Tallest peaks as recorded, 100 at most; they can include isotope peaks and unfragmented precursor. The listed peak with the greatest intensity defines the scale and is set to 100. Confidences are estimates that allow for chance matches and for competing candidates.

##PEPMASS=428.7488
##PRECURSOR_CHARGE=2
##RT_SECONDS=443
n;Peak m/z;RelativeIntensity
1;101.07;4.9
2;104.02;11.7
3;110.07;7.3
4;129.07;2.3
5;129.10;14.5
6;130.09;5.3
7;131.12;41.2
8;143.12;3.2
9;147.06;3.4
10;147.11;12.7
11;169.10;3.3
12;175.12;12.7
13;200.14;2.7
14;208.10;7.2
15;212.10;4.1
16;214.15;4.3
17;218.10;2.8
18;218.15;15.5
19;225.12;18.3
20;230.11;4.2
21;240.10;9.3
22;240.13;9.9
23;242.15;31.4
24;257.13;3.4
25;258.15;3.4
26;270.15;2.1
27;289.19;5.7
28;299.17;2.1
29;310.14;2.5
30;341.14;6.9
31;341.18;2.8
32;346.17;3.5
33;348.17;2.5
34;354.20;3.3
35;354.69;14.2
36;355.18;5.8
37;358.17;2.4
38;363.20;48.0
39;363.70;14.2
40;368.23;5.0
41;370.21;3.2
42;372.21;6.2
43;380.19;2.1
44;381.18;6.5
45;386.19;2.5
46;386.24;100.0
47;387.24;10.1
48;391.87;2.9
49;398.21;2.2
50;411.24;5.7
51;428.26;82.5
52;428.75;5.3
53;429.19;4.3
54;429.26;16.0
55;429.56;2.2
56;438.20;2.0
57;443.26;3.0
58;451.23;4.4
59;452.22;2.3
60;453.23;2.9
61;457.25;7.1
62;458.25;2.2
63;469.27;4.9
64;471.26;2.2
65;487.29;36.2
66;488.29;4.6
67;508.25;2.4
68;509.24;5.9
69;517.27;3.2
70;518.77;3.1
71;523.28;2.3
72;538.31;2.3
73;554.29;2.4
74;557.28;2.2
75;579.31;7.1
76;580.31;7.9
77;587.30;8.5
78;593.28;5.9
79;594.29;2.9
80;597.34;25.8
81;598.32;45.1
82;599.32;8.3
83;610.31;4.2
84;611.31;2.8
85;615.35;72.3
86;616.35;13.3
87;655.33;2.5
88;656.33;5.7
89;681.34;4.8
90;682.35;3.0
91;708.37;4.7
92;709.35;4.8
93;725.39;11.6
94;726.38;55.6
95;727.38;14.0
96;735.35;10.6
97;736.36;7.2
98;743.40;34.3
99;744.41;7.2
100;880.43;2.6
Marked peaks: {"147.11": "y1", "218.15": "y2", "289.19": "y3", "386.24": "y4", "487.29": "y5", "615.35": "y6", "743.40": "y7", "372.21": "y7++", "242.15": "b2", "370.21": "b3", "471.26": "b4", "129.10": "y1-H2O", "130.09": "y1-NH3", "200.14": "y2-H2O", "597.34": "y6-H2O", "598.32": "y6-NH3", "299.17": "y6-H2O++", "725.39": "y7-H2O", "726.38": "y7-NH3", "363.20": "y7-H2O++", "225.12": "b2-NH3", "214.15": "a2", "443.26": "a4", "169.10": "internal-PA", "212.10": "internal-QT-H2O", "230.11": "internal-QT", "240.13": "internal-PAA", "257.13": "internal-QQ", "270.15": "internal-TPA", "341.18": "internal-TPAA", "358.17": "internal-QQT", "398.21": "internal-QTPA", "101.07": "Imm-Q", "363.70": "y7-H2O++ M+1", "387.24": "y4 M+1", "488.29": "y5 M+1", "599.32": "y6-NH3 M+1", "616.35": "y6 M+1", "727.38": "y7-NH3 M+1", "744.41": "y7 M+1"}
Sequence: IQQTPAAK
Match probability: 0.99
Mods: none
Theoretical neutral mass: 855.4814 Da
Error: +1.9 ppm
Intensity explained: 62%
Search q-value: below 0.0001
Protein match: Type II secretion system protein (Amuc_1584, B2ULL7)
Residues: 50-57
Protein's organism: Akkermansia muciniphila
Precursor neutral mass: 855.483 Da

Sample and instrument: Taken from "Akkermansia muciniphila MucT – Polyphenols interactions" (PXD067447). Organism of origin: Akkermansia muciniphila ATCC BAA-835. Conditions of this sample: strain: MucT (ATCC BAA-835); material: cells; medium: basal medium; treatment: vehicle control; time: 21 h. The proteins underwent trypsin digestion. Spectra were acquired by HCD fragmentation; the instrument was Orbitrap Exploris 480.